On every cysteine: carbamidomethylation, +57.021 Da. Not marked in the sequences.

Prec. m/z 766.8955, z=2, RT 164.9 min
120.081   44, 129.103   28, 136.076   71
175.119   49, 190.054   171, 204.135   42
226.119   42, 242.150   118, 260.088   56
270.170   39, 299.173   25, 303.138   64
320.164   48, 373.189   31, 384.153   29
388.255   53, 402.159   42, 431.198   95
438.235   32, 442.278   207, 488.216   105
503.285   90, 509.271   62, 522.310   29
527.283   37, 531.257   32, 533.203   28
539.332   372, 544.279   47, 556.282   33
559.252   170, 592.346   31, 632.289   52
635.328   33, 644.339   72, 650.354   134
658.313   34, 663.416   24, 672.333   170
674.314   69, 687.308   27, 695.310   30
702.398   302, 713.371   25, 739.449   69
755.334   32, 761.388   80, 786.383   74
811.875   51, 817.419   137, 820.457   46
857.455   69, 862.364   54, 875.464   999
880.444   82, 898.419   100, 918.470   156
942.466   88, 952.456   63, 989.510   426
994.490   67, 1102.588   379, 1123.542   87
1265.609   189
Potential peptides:
* [+42.0106]-M[+15.9949]LQLNPQFDAIGK (confident)
Modified residues: acetylation on the N-terminus and oxidation on M1; Elemental formula: C68H109N17O21S; Explained intensity: 52%; Protein's organism: Toxoplasma gondii; Order not fixed by the main ion series: P6-Q7, A10-I11, G12-K13
Fragment annotation:
875.464 y8
989.510 y9
1102.588 y10
190.054 b1
559.252 int PQFDA
672.333 int PQFDAI
650.354 y6
242.150 int LQ
488.216 int PQFD
431.198 b3
503.285 y5
761.388 y7-NH3
857.455 y8-H2O
303.138 b2
388.255 y4
544.279 b4
120.081 imm F
226.119 int PQ
204.135 y2
658.313 b5
438.235 y8^2+
373.189 int PQF
129.103 y1-H2O

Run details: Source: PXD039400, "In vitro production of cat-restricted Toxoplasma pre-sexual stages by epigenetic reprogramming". Organisms in this study: Homo sapiens and Toxoplasma gondii RH. Sample conditions: strain: RH AP2XII-1 mAID / AP2XI-2 mAID; material: infected human foreskin fibroblast cells; genotype: AP2XII-1 and AP2XI-2 conditional double knockdown (auxin-inducible degron); treatment: indole-3-acetic acid (AP2 depletion); time: 48 h; medium: DMEM with 10% fetal bovine serum. Enzyme used for proteolysis: trypsin. Analysis was carried out on Q Exactive HF.